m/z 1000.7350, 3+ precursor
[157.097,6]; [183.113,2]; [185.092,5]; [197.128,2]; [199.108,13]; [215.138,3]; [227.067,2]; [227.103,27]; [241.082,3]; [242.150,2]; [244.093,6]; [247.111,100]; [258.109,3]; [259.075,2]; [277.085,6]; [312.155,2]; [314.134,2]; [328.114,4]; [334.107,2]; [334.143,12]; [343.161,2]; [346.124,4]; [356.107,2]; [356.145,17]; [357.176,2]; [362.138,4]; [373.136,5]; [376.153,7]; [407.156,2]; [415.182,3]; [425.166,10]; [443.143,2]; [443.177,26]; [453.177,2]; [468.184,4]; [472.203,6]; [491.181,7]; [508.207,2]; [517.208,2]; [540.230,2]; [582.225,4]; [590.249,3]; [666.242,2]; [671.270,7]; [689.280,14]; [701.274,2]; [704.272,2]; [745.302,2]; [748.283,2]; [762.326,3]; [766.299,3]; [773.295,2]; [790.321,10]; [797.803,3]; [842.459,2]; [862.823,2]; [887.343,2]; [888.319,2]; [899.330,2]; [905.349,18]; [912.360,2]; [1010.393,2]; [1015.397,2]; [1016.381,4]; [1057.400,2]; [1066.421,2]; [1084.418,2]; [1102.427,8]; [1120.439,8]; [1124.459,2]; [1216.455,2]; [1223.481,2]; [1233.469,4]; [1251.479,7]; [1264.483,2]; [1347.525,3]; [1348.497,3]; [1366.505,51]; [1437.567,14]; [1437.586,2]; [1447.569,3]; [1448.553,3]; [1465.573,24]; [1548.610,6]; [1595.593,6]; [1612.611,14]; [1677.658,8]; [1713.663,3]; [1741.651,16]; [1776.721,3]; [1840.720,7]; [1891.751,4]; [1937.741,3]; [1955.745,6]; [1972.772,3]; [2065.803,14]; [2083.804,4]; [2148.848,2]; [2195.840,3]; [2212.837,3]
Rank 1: SNHENHADQSMDVM(ox)EVDQEVPEESPM (prob. 0.99)
Chemical formula: C119H182N34O51S3
Intensity explained: 87%
Bonds covered: 18 of 25
From protein: Synaptonemal complex protein 4 (syp-4, Q9N5K3)
Protein positions: 396-421
Species: Caenorhabditis elegans
Peptide ends: one end was not made by the enzyme
Annotation:
y2: 247.111
y3: 334.143
y6: 689.280
b4: 468.184
b5: 582.225
b7: 790.321
b8: 905.349
b8++: 453.177
b9++: 517.208
b10: 1120.439
b11: 1251.479
b12: 1366.505
b13: 1465.573
b14: 1612.611
b15: 1741.651
b16: 1840.720
b17: 1955.745
b18: 2083.804
b19: 2212.837
y6-H2O: 671.270
b6-H2O: 701.274
b7-NH3: 773.295
b8-H2O: 887.343
b8-NH3: 888.319
b9-H2O: 1015.397
b9-NH3: 1016.381
b10-H2O: 1102.427
b11-H2O: 1233.469
b12-H2O: 1348.497
b13-H2O: 1447.569
b13-NH3: 1448.553
b14-CH4SO: 1548.610
b14-NH3: 1595.593
b14-H2O++: 797.803
b15-CH4SO: 1677.658
b15-NH3++: 862.823
b16-CH4SO: 1776.721
b17-CH4SO: 1891.751
b17-H2O: 1937.741
b18-H2O: 2065.803
b19-CH4SO: 2148.848
a7: 762.326
a11: 1223.481
a13: 1437.586
a15: 1713.663
int(SP-CO): 157.097
int(SP): 185.092
int(VP): 197.128
int(PE-CO): 199.108
int(PE): 227.103
int(EN): 244.093
int(QE): 258.109
int(M(ox)E-H2O): 259.075
int(M(ox)E): 277.085
int(ESP): 314.134
int(EES-H2O): 328.114
int(SMD): 334.107
int(VDQ): 343.161
int(EES): 346.124
int(PEE): 356.145
int(QEV): 357.176
int(DVM(ox)): 362.138
int(DQE): 373.136
int(VM(ox)E): 376.153
int(PEES): 443.177
int(EVDQ): 472.203
int(DVM(ox)E): 491.181
int(PEESP): 540.230

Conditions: The sample comes from Caenorhabditis elegans. Conditions of this sample: strain: syp-4::ha(ie29); gfp::cosa-1(meIs8); genotype: HA-tagged SYP-4, GFP-tagged COSA-1; material: meiotic nuclei from germline; time: young adult (48 hours after L1); medium: peptone-enriched nematode growth medium with E. coli OP50; treatment: bait: anti-HA antibody (SYP-4::HA); extract: anti-HA immunoprecipitation, in-gel digestion. Digestion was done with chymotrypsin.